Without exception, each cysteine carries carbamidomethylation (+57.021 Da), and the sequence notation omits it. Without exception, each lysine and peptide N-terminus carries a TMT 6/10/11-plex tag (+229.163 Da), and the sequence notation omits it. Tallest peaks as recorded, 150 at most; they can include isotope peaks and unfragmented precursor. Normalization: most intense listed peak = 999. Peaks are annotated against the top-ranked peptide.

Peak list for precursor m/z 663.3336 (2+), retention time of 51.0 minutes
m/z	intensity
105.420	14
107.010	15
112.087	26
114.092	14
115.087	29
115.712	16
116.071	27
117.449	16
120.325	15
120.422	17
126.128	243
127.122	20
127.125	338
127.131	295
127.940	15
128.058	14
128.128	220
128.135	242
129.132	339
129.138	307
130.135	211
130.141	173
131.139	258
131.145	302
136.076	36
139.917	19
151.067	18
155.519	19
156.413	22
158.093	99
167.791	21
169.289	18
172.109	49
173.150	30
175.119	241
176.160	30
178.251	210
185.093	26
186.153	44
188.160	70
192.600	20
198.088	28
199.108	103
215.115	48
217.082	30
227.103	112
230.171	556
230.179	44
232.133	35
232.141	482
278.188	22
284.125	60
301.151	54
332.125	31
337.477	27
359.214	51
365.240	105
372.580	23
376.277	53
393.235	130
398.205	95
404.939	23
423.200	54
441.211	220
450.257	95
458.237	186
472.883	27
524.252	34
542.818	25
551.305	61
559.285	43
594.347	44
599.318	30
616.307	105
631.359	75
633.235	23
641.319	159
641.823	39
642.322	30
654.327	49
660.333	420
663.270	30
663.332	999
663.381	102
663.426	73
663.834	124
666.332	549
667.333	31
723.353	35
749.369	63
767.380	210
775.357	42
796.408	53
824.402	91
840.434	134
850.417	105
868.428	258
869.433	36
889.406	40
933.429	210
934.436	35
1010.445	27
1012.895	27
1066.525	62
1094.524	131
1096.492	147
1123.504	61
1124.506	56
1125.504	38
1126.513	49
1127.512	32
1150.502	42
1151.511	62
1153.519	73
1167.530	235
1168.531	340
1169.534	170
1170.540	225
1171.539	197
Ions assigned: 175.119 y1+ +R, 232.141 y2+ +G, 458.237 y4+ +PE, 559.285 y5+ +T, 660.333 y6+ +T, 775.357 y7+ +D, 933.429 y9+ +GT, 393.235 b1+ +Y, 450.257 b2+ +G, 551.305 b3+ +T, 666.332 b4+ +D, 767.380 b5+ +T, 868.428 b6+ +T, 1094.524 b8+ +PE, 158.093 y1-NH3+, 215.115 y2-NH3+, 441.211 y4-NH3+, 749.369 b5-H2O+, 850.417 b6-H2O+, 365.240 a1+, 840.434 a6+, 1066.525 a8+, 654.327 parent-H2O++, 663.332 parent++, 199.108 TP internal, 217.082 TD internal, 227.103 PE internal, 284.125 PEG internal, 112.087 imm(R-NH3), 136.076 imm(Y), 230.171 intact tag, 126.128 tag reporter, 127.122 tag reporter, 127.125 tag reporter, 127.131 tag reporter, 128.128 tag reporter, 128.135 tag reporter, 129.132 tag reporter, 129.138 tag reporter, 130.135 tag reporter, 130.141 tag reporter, 131.139 tag reporter, 131.145 tag reporter, 663.834 parent++ iso1, 667.333 b4+ iso1, 869.433 b6+ iso1, 934.436 y9+ iso1
Likeliest peptide: YGTDTTPEGR
Match probability: 99%
Modifications: only the fixed ones
Chemical formula: C53[13C]4H89N14[15N]O21
Monoisotopic mass: 1324.6462 Da
Error: +4.9 ppm
Backbone bonds with an ion: 8 of 9
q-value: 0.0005
Measured neutral mass: 1324.653 Da
Specificity: one end was not made by the enzyme

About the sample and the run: The sample was taken from Desulfitobacterium hafniense DCB-2. Experimental condition: strain: DCB-2; material: cells; extract: OFF-Gel peptide fraction; fraction: 01. Peptides were generated by digestion with trypsin. Fragmentation by HCD; spectra measured on Orbitrap Fusion Lumos.